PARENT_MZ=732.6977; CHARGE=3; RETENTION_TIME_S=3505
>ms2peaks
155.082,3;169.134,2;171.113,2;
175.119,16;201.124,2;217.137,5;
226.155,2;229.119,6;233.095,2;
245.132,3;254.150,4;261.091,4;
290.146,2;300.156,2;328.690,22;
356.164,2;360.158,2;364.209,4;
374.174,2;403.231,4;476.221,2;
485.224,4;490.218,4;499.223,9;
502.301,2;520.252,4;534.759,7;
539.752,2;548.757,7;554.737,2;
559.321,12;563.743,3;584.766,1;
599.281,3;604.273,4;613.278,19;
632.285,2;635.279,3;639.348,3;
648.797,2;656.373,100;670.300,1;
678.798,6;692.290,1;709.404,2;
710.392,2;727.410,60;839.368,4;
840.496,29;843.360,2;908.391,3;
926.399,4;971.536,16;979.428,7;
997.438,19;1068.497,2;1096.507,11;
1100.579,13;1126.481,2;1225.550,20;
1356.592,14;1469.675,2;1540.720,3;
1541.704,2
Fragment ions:
y1 +R: 175.119
y2 +D: 290.146
y3 +I: 403.231
y4 +V: 502.301
y5 +G: 559.321
y6 +P: 656.373
y6++: 328.690
y7 +A: 727.410
y7++: 364.209
y8 +I: 840.496
y9 +M: 971.536
y10 +E: 1100.579
b2 +GP: 155.082
b3 +V: 254.150
b5 +EH: 520.252
b6 +D: 635.279
b8 +GF: 839.368
b9 +S: 926.399
b10 +A: 997.438
b10++: 499.223
b11 +V: 1096.507
b11++: 548.757
b12 +E: 1225.550
b12++: 613.278
b13 +M: 1356.592
b13++: 678.798
b14 +I: 1469.675
b15 +A: 1540.720
y6-NH3: 639.348
y7-H2O: 709.404
b9-H2O: 908.391
b10-H2O: 979.428
b10-H2O++: 490.218
b11-H2O++: 539.752
b12-H2O++: 604.273
a3: 226.155
a11: 1068.497
int. AV: 171.113
int. VE-CO: 201.124
int. MI-CO: 217.137
int. VE: 229.119
int. EM-CO: 233.095
int. MI: 245.132
int. EM: 261.091
int. AVE: 300.156
int. EMI-H2O: 356.164
int. VEM: 360.158
int. EMI: 374.174
b15 M+1: 1541.704
Suggested sequence: GPVEHDGFSAVEMIAPGVIDR
Confidence: 99%
Chemical formula: C96H150N26O31S | Error: +1.4 ppm | Intensity explained: 93% | Backbone bonds with an ion: 17 of 20 | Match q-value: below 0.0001 | Protein: ATP synthase subunit alpha (atpA, Q7NA92) | Position in protein: 119-139 | Protein's organism: Photorhabdus laumondii | Precursor neutral mass: 2195.071 Da | Order not fixed by the main ion series: G1-P2, E4-H5, G7-F8

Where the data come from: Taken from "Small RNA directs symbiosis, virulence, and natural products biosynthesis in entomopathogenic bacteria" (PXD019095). Organism(s): Photorhabdus laumondii. Proteolysis: trypsin. Source instrument: Q Exactive.